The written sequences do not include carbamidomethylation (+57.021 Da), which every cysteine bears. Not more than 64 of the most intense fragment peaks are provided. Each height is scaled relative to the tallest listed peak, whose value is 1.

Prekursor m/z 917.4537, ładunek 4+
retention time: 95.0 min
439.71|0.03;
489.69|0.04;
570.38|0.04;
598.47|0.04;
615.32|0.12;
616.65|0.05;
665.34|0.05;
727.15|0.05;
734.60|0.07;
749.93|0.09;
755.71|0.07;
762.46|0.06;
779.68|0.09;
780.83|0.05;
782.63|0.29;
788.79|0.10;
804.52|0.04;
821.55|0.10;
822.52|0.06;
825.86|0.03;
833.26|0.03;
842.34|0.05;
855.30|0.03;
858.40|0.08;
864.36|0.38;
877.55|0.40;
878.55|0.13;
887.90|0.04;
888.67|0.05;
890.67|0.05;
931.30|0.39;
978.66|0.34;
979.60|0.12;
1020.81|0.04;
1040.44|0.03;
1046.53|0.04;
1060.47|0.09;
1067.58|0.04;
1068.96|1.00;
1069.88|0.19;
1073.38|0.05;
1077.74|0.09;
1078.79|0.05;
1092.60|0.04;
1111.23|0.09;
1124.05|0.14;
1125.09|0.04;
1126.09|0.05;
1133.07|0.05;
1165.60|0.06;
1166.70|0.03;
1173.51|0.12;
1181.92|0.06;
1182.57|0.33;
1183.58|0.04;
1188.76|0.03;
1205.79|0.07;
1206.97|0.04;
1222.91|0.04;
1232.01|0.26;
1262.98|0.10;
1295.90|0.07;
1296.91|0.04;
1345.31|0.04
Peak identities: 877.55 (y7) | 978.66 (y8 +T) | 1077.74 (y9 +V) | 1205.79 (y10 +Q) | 1060.47 (b20 2+) | 788.79 (b23 3+ +GSV) | 1232.01 (b24 2+ +V) | 821.55 (b24 3+) | 1295.90 (b25 2+ +Q) | 864.36 (b25 3+) | 1345.31 (b26 2+ +V) | 1188.76 (y10-NH3) | 1173.51 (b23-H2O 2+ or b23-NH3 2+) | 878.55 (y7 isotope) | 979.60 (y8 isotope) | 1078.79 (y9 isotope) | 1206.97 (y10 isotope)
Candidates, best first:
1) HSSLNAAHN(deam)TVTFAAGLHECGSVVQVTPDTLIYR | about even
2) HSSLN(deam)AAHNTVTFAAGLHECGSVVQVTPDTLIYR | less likely
The doubt is over which residue is modified.

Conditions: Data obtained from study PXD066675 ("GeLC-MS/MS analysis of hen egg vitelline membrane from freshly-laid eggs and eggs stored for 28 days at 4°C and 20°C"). Taxon: Gallus gallus. Conditions of this sample: strain: Lohmann Tradition laying hens; material: egg vitelline membrane; time: 28 days storage; treatment: storage at 20 °C. The proteins were cleaved with trypsin. Analysis was carried out on LTQ Orbitrap Velos. Fragments were measured at unit resolution, so match them within 0.5 m/z.